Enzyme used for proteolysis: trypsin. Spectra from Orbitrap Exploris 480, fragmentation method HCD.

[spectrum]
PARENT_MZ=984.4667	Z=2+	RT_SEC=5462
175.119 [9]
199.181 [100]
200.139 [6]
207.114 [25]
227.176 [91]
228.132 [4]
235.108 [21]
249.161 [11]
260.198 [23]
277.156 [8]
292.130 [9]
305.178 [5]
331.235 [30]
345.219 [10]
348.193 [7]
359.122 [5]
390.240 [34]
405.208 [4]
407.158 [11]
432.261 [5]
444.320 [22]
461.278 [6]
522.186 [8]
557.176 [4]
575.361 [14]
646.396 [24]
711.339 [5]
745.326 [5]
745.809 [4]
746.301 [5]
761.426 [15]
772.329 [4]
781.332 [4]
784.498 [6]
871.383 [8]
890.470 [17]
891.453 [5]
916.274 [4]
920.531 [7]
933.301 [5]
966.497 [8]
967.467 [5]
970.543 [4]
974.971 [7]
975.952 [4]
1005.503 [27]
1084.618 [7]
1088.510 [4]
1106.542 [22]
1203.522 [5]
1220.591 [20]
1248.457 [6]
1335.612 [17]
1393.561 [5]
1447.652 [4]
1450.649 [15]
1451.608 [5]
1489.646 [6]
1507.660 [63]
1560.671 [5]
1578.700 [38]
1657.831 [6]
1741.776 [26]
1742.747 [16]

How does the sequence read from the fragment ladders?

Precursor neutral mass is 1966.919 Da (m/z 984.4667, charge state 2+).

The y-ion series, read from the C-terminus, with a start of 19.018 (water plus a proton):
y2 260.198: +241.180 = a gap that fits K + L/I (order open)
y3 331.235: +71.037 = A
y4 444.320: +113.085 = L/I
y5 575.361: +131.041 = M
y6 646.396: +71.035 = A
y7 761.426: +115.030 = D
y8 890.470: +129.044 = E
y9 1005.503: +115.033 = D
y10 1106.542: +101.039 = T
y11 1220.591: +114.049 = N
y12 1335.612: +115.021 = D
y13 1450.649: +115.037 = D
y14 1507.660: +57.011 = G
y15 1578.700: +71.040 = A
y16 1741.776: +163.076 = Y
Intact peptide (MH+) less the final y ion: 226.15 = tentatively L/I + L/I

With a proton (1.007) as the starting point, the b ladder from the N-terminus reads:
b2 227.176: +226.169 = tentatively L/I + L/I
b3 390.240: +163.064 = Y
b4 461.278: +71.038 = A

Sequence with mass gaps: [gap 226.169]YAGDDNTDEDAMLA[gap 241.180]. L = Leu or Ile.

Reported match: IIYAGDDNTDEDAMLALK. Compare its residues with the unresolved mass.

- II: calculated 226.168, observed 226.169
- LK: calculated 241.179, observed 241.180
Calculated mass 1966.919 Da; observed 1966.919 Da.

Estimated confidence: confident, 99%
Peak assignments: {"a2": 199.18, "internal YA-28": 207.11, "b2": 227.18, "internal YA": 235.11, "internal IY-28": 249.16, "y2": 260.20, "internal IY": 277.16, "internal YAG": 292.13, "y3": 331.24, "internal IYA": 348.19, "internal AGDD": 359.12, "b3": 390.24, "internal YAGD": 407.16, "y4": 444.32, "b4": 461.28, "y5": 575.36, "y6": 646.40, "y14-18^2": 745.33, "y7": 761.43, "y16^2": 871.38, "y8": 890.47, "prec-17^2": 975.95, "y9": 1005.50, "y10": 1106.54, "y11": 1220.59, "y12": 1335.61, "y13": 1450.65, "y14-18": 1489.65, "y14": 1507.66, "y15": 1578.70, "y16": 1741.78}